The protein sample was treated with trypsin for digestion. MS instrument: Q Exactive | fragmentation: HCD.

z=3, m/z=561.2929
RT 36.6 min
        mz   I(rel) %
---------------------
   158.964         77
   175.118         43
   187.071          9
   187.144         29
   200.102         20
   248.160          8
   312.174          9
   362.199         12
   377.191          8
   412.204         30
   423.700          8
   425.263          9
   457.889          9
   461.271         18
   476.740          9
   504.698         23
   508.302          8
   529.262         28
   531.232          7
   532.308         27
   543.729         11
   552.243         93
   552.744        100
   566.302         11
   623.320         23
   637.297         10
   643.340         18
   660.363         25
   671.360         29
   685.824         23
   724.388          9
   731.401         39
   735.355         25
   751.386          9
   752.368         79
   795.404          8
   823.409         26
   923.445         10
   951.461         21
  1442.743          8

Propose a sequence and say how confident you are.
RPGGPTGEAQAQAVNTK
Est. probability: 99%

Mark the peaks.
y2 248.160
y3 362.199
b9^2+ 412.204
y4 461.271
y5 532.308
b6 566.302
b7 623.320
y6-17 643.340
y6 660.363
y7 731.401
b8 752.368
a9 795.404
b9 823.409
b10 951.461